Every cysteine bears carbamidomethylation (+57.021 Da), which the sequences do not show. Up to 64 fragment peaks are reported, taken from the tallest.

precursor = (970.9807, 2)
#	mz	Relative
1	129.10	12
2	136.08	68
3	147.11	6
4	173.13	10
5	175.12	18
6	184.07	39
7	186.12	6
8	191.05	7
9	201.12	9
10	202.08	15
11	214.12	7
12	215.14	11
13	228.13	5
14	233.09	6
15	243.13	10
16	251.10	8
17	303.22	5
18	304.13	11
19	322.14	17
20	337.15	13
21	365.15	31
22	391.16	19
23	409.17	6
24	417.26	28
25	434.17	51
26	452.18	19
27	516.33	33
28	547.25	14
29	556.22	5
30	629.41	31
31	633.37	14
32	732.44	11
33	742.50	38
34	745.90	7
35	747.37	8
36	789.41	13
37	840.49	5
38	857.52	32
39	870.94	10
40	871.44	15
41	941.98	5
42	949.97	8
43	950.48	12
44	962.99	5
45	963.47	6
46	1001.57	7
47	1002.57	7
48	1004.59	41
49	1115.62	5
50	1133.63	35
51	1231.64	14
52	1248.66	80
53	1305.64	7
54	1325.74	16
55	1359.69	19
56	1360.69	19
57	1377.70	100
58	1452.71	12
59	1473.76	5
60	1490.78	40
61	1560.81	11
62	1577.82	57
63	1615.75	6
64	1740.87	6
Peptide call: [Acetyl]-SAYSLEDEFDIIVNKR [high]
Chemical formula: C86H133N21O30
Calculated monoisotopic mass: 1939.9527 Da
Error: -3.0 ppm
Backbone bonds with an ion: 14 of 15
Precursor neutral mass: 1939.947 Da
Order taken from the database: S1-A2
Assignments: y1 (175.12) | y2 (303.22) | y3 (417.26) | y4 (516.33) | y5 (629.41) | y6 (742.50) | y7 (857.52) | y8 (1004.59) | y9 (1133.63) | y10 (1248.66) | y11 (1377.70) | y12 (1490.78) | y12++ (745.90) | y13 (1577.82) | y13++ (789.41) | y14 (1740.87) | y14++ (870.94) | y7-NH3 (840.49) | y9-H2O (1115.62) | y10-NH3 (1231.64) | y11-H2O (1359.69) | y12-NH3 (1473.76) | internal SL-CO (173.13) | internal VN-CO (186.12) | internal SL (201.12) | internal VN (214.12) | internal LE-CO (215.14) | internal YS-H2O (233.09) | internal LE (243.13) | internal YS (251.10) | internal AYS-H2O (304.13) | internal AYS (322.14) | imm. Y (136.08) | y14++ iso1 (871.44) | y11-H2O iso1 (1360.69)

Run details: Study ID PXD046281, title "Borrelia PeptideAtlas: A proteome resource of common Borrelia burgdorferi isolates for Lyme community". Species sampled: Borreliella burgdorferi. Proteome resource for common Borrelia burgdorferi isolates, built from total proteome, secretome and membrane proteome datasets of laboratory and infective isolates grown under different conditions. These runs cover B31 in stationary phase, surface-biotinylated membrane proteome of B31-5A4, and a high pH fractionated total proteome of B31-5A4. Sample conditions: run type: fraction series; strain: B31-5A4; extract: total proteome, high pH reversed-phase fractionation; fraction: fraction 1.